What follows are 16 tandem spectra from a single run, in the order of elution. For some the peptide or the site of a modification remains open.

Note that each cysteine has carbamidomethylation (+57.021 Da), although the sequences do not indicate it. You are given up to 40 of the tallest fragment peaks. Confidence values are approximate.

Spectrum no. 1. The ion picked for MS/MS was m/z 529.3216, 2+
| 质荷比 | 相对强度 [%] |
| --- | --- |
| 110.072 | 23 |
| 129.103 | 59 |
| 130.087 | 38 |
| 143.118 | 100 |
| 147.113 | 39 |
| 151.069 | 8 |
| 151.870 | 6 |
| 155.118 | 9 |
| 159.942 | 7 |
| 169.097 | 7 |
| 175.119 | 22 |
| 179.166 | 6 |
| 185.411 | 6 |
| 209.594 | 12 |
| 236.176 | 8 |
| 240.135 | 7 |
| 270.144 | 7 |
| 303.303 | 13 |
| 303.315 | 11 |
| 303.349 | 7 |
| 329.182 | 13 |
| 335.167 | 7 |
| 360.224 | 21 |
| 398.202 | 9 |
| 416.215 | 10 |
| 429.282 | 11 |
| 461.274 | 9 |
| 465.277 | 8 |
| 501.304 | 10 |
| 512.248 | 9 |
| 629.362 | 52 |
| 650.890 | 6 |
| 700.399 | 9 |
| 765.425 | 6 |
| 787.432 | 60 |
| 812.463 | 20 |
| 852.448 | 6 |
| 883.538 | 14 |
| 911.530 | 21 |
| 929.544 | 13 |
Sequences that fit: no reliable match
Observed mass: 1056.629 Da

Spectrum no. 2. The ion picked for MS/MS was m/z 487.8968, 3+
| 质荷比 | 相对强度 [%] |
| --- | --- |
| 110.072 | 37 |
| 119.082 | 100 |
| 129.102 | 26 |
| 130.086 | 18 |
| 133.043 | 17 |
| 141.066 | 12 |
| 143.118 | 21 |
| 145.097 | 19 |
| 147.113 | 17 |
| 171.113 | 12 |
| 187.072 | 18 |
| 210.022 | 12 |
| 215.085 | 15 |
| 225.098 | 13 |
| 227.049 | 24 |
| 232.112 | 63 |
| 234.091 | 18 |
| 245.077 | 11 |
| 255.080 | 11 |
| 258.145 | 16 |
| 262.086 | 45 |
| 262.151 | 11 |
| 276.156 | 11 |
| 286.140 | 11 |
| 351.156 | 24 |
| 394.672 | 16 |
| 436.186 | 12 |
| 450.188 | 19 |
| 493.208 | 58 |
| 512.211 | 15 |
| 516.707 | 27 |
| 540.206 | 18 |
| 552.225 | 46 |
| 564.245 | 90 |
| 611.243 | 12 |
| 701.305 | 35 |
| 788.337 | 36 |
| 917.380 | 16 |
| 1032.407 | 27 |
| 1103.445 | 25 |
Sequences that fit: unknown
Observed mass: 1460.669 Da

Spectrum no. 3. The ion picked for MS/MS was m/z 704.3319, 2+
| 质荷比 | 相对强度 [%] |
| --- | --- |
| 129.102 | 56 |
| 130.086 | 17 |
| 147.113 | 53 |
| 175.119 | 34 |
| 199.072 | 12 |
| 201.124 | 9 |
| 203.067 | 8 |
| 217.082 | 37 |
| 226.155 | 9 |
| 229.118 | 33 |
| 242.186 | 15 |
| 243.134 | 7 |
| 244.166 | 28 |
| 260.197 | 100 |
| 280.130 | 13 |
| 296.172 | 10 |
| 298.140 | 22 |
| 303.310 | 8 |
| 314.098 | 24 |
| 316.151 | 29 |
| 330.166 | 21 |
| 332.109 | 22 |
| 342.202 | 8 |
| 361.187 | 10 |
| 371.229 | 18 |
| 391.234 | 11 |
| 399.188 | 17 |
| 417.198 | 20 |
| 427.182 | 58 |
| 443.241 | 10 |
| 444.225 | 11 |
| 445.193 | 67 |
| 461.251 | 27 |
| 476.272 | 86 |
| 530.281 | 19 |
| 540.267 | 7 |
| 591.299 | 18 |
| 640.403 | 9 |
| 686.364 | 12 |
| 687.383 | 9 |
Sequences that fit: unknown
Observed mass: 1406.649 Da

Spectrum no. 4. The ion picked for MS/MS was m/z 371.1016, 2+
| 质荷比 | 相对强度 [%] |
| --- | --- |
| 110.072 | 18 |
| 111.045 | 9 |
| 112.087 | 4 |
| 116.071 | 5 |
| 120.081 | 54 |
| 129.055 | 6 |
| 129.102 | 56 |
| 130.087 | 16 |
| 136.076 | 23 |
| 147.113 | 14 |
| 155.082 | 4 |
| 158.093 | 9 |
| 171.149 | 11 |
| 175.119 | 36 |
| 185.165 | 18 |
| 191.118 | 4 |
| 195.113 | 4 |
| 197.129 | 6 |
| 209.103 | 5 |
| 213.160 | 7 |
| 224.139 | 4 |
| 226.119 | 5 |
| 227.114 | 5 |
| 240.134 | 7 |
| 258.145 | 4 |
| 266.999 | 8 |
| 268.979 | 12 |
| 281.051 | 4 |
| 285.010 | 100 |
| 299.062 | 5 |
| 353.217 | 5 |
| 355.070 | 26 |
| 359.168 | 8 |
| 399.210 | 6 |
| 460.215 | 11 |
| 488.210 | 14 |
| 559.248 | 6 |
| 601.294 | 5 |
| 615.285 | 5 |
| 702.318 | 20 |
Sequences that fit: unassigned
Observed mass: 740.189 Da

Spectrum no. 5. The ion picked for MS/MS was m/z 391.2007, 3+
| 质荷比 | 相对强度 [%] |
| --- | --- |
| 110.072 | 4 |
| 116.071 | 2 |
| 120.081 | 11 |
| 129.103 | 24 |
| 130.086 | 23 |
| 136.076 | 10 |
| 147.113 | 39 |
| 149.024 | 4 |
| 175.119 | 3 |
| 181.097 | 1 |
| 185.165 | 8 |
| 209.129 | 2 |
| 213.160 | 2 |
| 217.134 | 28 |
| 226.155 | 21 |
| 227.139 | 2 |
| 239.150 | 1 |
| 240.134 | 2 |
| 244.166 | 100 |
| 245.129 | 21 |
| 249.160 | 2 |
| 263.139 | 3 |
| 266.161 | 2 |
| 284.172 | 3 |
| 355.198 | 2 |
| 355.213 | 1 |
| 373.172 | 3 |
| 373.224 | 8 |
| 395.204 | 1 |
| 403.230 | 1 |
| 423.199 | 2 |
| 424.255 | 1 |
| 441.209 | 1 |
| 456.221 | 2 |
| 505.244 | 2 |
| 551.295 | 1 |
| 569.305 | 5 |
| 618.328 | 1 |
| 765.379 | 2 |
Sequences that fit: unassigned
Observed mass: 1170.580 Da

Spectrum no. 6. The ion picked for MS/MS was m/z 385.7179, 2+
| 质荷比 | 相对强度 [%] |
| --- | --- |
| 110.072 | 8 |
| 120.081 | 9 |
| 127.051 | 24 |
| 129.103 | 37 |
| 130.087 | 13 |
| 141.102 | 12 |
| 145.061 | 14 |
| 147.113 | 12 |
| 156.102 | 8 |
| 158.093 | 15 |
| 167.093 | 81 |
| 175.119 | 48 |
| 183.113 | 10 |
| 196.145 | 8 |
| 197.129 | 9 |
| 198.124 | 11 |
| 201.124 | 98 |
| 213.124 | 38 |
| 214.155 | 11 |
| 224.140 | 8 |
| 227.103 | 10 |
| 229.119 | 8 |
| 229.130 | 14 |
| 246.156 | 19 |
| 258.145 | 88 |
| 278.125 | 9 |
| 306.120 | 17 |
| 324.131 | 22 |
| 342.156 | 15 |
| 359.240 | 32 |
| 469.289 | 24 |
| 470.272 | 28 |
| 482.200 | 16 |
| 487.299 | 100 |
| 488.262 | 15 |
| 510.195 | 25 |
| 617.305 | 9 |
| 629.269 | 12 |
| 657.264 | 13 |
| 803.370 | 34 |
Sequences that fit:
1. QPLMGPK	long shot, 25%
Observed mass: 769.421 Da
Peak identities:
y1	147.113
y1-H2O	129.103
y1-NH3	130.087
a2	198.124

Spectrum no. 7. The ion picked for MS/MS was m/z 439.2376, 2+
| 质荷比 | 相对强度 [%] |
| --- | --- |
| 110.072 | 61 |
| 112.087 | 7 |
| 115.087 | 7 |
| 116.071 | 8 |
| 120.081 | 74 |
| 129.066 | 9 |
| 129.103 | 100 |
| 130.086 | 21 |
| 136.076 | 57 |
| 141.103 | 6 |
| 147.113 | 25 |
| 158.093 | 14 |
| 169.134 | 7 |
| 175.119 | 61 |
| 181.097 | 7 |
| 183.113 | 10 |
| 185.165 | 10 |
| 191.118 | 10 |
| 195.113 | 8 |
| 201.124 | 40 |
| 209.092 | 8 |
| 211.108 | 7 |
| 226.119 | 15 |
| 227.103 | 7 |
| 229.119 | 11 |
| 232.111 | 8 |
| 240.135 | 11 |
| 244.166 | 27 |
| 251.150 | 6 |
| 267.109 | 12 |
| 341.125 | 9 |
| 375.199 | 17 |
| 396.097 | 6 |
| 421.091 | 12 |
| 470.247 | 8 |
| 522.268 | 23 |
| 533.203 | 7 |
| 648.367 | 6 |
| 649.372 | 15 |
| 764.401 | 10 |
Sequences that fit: no confident match
Observed mass: 876.461 Da

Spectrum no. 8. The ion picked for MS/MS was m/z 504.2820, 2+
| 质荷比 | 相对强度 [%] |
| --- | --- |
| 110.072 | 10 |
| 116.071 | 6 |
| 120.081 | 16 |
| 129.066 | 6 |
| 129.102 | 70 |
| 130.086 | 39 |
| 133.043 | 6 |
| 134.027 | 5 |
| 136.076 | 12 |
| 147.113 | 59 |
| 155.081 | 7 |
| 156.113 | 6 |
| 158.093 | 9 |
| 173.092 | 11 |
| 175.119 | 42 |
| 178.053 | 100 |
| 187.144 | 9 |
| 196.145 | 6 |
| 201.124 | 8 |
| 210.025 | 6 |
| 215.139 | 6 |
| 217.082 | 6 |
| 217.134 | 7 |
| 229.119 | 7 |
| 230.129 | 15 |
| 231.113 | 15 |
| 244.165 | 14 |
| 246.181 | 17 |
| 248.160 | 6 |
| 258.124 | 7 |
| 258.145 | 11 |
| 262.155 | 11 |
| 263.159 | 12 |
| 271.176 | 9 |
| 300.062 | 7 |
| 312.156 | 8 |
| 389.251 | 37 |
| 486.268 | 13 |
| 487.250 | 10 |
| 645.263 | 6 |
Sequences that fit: not identified
Observed mass: 1006.549 Da

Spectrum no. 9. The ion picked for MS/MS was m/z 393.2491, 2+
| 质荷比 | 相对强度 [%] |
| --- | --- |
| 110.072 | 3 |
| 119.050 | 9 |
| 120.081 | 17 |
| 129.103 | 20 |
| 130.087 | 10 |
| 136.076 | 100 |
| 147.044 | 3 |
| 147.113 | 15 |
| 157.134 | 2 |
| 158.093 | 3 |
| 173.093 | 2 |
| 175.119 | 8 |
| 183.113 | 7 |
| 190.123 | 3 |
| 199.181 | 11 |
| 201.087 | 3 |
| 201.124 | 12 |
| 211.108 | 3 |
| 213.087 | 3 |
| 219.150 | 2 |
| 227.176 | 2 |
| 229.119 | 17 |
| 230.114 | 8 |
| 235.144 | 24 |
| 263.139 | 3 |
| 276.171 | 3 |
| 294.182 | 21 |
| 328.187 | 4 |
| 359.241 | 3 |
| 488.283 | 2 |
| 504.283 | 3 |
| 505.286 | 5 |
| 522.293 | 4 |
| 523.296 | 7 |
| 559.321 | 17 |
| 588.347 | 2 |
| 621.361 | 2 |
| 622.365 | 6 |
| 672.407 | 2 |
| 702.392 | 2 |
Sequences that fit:
1. LIAELAR	toss-up, 40%
2. LLAELAR	toss-up, 40%
I/L variants: identical fragment masses.
Observed mass: 784.484 Da
Peak identities, assuming the first:
y1	175.119
y3	359.241
y4	488.283
y5	559.321
y6	672.407
b2	227.176
y1-NH3	158.093
a2	199.181

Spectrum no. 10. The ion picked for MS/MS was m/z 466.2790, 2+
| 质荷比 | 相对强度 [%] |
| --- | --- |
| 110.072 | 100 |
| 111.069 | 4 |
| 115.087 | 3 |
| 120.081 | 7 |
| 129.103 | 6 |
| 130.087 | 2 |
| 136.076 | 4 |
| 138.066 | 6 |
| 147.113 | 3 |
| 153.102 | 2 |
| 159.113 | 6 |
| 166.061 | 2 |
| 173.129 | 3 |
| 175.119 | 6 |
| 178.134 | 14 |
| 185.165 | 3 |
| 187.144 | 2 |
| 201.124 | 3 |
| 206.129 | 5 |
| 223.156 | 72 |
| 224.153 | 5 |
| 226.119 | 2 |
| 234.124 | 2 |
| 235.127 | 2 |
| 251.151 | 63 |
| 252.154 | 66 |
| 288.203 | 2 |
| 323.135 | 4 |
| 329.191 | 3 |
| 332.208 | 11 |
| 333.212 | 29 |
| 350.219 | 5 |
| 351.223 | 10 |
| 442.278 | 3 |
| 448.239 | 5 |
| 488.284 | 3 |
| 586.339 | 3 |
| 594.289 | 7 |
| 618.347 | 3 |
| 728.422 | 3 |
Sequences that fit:
1. VTLASALEK	long shot, 35%
Observed mass: 930.543 Da
Peak identities:
y1	147.113
y6	618.347
b2	201.124
y1-H2O	129.103
y1-NH3	130.087
a2	173.129

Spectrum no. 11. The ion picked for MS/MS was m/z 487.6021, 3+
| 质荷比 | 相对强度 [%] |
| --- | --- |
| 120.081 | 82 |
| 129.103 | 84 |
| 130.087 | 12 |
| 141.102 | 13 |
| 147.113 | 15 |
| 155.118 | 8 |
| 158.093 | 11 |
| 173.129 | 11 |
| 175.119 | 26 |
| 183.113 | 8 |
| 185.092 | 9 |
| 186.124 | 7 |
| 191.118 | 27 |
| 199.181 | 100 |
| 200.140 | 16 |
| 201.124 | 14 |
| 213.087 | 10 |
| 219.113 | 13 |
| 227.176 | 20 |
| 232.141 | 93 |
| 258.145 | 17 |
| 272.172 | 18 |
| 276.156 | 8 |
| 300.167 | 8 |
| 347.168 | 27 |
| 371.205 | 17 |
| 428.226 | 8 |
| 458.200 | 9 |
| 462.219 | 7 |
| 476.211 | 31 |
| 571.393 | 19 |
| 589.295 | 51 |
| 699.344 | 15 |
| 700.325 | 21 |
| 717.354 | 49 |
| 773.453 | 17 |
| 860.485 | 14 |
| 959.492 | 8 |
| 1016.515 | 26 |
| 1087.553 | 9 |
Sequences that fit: not identified
Observed mass: 1459.784 Da

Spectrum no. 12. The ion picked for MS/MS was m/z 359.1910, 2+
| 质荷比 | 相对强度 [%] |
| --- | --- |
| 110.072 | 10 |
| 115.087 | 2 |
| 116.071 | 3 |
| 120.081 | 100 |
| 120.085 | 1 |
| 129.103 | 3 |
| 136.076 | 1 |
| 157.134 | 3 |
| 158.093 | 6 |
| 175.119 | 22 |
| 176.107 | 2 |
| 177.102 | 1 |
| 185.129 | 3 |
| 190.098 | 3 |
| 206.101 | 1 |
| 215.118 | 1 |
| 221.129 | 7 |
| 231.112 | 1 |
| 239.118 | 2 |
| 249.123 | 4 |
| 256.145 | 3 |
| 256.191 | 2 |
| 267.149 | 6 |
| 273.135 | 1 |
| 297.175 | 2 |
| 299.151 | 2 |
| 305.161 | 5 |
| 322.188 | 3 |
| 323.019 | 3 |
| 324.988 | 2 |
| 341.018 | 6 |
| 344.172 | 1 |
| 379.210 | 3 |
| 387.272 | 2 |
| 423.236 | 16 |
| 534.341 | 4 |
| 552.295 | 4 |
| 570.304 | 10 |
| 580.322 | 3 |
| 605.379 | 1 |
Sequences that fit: unidentified
Observed mass: 716.367 Da

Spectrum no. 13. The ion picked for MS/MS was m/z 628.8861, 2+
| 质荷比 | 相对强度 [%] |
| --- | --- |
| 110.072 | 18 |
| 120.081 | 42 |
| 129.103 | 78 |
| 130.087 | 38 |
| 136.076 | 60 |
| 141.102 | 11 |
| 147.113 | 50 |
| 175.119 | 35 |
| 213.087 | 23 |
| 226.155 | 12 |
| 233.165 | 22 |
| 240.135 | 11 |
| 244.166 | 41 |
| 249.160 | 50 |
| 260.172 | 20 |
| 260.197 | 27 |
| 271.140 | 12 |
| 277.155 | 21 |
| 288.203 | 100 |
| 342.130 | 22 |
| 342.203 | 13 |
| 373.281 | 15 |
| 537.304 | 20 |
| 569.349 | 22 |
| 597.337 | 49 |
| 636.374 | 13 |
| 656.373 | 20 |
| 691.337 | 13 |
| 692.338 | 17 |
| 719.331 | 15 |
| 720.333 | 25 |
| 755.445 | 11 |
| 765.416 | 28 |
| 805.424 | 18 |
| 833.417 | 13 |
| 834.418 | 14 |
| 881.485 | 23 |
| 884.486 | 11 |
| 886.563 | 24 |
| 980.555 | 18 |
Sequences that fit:
1. VDRTVDVVLLK	likely, 75%
Observed mass: 1255.758 Da
Peak identities:
y1	147.113
y2	260.197
y3	373.281
y8	886.563
b8	884.486
y1-H2O	129.103
y1-NH3	130.087

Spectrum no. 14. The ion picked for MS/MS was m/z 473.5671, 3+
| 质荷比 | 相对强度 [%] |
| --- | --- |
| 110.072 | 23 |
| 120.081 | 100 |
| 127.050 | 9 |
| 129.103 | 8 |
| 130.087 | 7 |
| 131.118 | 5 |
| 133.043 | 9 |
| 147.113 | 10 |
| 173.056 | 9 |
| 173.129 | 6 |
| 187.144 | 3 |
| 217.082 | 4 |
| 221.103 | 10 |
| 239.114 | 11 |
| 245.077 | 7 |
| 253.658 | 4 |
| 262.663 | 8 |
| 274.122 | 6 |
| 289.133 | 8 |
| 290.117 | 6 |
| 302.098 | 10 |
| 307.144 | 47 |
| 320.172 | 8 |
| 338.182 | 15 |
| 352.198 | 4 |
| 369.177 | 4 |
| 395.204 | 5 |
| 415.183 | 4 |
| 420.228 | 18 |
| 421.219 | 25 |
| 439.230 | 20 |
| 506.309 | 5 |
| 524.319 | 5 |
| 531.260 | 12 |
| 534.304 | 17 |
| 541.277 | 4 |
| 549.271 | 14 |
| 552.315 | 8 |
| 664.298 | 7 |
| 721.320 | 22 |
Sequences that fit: none found
Observed mass: 1417.679 Da
A peptide near this m/z would explain some peaks: SLHTLFGDELCK, 3+, precursor 473.90. Ions: y1 147.113, y2 307.144, b3 338.182, y3 420.228, b4 439.230, y4 549.271, b5 552.315, y5 664.298, y6 721.320

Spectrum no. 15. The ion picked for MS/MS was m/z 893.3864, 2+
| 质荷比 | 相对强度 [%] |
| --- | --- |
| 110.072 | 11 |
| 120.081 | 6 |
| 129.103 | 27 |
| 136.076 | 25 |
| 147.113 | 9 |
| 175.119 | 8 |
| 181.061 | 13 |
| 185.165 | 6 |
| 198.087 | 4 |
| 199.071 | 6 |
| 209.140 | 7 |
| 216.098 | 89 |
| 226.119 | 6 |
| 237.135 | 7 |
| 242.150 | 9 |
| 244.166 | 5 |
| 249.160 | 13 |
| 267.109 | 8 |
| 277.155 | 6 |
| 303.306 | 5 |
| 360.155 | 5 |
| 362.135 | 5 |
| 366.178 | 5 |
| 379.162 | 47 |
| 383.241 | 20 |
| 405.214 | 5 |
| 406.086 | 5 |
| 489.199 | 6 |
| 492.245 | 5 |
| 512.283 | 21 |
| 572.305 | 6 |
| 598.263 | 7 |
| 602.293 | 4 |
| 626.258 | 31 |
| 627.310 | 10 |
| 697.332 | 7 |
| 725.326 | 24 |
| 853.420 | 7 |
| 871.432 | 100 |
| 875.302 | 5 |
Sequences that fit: no reliable match
Observed mass: 1784.758 Da

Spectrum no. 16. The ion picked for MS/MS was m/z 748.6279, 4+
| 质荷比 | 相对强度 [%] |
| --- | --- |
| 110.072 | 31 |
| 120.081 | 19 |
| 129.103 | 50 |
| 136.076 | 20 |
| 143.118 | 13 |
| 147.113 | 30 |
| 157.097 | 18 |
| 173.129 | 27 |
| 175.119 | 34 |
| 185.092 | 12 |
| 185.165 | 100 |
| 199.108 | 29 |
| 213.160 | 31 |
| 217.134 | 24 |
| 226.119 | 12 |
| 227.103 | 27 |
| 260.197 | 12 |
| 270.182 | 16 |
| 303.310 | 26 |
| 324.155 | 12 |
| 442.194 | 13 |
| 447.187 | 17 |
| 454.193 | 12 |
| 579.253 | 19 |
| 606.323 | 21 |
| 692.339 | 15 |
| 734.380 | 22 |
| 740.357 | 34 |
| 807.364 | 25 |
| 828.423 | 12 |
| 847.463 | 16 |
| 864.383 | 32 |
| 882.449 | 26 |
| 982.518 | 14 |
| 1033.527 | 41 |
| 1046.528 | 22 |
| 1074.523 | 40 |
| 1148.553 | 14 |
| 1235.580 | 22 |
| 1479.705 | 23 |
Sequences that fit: unassigned
Observed mass: 2990.482 Da

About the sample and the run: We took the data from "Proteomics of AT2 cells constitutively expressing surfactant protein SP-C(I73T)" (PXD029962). Sample source (organism): Mus musculus. Digestion enzyme: trypsin. Acquisition: HCD on Q Exactive HF.